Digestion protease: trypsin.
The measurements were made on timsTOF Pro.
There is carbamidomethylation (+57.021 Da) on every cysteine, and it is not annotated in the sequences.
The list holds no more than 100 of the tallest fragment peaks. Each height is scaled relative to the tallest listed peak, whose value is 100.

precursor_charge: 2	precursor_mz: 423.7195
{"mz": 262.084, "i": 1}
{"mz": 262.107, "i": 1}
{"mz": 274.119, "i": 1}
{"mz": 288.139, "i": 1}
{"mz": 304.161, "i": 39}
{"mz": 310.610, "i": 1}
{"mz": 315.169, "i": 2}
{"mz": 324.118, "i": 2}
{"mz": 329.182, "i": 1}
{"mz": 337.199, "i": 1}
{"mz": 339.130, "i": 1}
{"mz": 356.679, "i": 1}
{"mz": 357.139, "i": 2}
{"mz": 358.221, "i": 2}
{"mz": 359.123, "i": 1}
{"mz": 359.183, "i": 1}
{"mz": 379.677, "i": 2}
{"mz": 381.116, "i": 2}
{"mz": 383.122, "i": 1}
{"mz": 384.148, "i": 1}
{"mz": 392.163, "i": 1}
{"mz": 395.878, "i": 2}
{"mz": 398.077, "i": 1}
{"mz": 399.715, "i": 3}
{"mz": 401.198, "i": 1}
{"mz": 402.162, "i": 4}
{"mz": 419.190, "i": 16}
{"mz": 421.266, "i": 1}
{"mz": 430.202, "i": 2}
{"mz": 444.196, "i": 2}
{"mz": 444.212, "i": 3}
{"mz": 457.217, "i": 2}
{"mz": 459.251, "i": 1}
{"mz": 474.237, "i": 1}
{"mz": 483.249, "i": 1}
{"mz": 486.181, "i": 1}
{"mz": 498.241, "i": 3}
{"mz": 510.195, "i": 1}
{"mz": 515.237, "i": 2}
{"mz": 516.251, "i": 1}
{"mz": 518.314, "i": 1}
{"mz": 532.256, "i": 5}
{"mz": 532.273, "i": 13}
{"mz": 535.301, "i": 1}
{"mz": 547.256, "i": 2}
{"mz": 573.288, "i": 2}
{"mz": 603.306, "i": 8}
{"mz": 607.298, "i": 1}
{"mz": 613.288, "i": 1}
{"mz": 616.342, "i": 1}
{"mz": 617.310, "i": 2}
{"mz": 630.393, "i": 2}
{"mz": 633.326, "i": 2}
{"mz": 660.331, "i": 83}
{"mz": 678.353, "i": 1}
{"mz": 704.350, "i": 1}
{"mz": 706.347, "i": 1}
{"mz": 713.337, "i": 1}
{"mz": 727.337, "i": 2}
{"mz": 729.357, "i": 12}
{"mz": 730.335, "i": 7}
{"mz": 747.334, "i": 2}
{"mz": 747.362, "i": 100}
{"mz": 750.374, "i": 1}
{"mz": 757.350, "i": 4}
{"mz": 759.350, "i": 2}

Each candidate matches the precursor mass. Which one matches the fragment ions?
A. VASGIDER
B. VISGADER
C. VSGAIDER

Candidate C. The b and y ions that match come to 5 for A, 4 for B and 7 for C.

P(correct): 99%
Assigned peaks:
y2 304.161
b4 315.169
int(SGAI) 329.182
y3-NH3 402.162
y3 419.190
y4-NH3 515.237
y4 532.273
y5 603.306
y6 660.331
y7-H2O 729.357
y7-NH3 730.335
y7 747.362